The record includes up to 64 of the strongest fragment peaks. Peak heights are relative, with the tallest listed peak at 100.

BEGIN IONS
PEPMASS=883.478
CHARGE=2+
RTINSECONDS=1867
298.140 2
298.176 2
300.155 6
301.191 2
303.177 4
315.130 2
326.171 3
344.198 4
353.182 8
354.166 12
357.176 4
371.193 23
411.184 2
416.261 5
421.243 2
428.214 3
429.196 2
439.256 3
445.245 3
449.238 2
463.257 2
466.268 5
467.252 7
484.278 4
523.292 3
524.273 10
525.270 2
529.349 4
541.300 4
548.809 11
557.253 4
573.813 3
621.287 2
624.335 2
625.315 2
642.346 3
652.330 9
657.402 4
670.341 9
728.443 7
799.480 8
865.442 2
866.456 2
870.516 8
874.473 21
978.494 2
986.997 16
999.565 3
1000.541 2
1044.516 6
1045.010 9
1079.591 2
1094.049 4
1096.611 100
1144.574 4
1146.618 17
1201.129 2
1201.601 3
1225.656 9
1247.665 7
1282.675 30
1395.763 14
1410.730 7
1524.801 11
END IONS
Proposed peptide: QLELGEPEAAAQLLQR
Probability: 99%
Mods: none | Chemical formula: C76H128N22O26 | Calculated monoisotopic mass: 1764.9370 Da | Bonds covered: 13 of 15 | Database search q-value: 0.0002 | Organism: Myxococcus xanthus | Precursor neutral mass: 1764.941 Da | Order taken from the database: Q1-L2, Q15-R16
Peaks accounted for:
mz,ion
298.140,PEA internal
300.155,ELG internal
303.177,y2
353.182,b3-H2O
354.166,b3-NH3
371.193,b3
416.261,y3
429.196,ELGE internal
466.268,b4-H2O
467.252,b4-NH3
484.278,b4
523.292,b5-H2O
524.273,b5-NH3
529.349,y4
541.300,b5
548.809,y10++
642.346,a6
652.330,b6-H2O
657.402,y5
670.341,b6
728.443,y6
799.480,y7
870.516,y8
874.473,parent-H2O++
999.565,y9
1079.591,y10-NH3
1096.611,y10
1225.656,y11
1282.675,y12
1395.763,y13
1524.801,y14

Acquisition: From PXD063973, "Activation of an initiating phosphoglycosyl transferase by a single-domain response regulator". Source organism: Myxococcus xanthus DK 1622. Sample conditions: strain: DK1622 background; material: cells. Enzymatic digestion was performed using trypsin. These are HCD spectra acquired on Orbitrap Exploris 480.